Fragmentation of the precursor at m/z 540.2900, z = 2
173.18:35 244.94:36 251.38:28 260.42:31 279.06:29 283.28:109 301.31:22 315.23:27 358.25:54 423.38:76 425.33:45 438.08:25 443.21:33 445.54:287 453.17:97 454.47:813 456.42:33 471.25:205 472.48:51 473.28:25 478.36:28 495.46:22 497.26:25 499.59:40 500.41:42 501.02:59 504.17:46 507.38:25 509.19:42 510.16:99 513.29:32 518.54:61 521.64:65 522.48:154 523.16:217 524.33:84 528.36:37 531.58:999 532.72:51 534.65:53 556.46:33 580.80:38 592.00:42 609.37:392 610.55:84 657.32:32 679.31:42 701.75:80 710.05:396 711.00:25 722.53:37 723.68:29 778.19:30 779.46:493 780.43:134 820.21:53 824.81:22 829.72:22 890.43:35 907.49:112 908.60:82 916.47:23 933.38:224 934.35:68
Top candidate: ATQGIADYIK
Match probability: 0.99
Elemental formula: C48H78N12O16
Matched intensity: 59%
Backbone bonds with an ion: 6 of 9
Protein: Phosphoglucomutase (SAMN02745229_01555, A0A1M5YL40)
Observed mass: 1078.565 Da
Order not fixed by the main ion series: A1-T2, A6-D7, Y8-I9
Ions assigned: b2 (173.18); b3-H2O (283.28); b3 (301.31); b4 (358.25); y3 (423.38); y8^2 (454.47); b5 (471.25); p-H2O^2 (531.58); y5 (609.37); y5+i (610.55); b7 (657.32); y6 (722.53); y7 (779.46); y7+i (780.43); y8 (907.49); y8+i (908.60); b9-NH3 (916.47); b9 (933.38); b9+i (934.35)

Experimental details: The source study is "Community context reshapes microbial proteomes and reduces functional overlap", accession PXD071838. Proteolysis was carried out with trypsin. MS2 fragmentation method: CID. The fragment scans are low resolution (about ±0.5 m/z).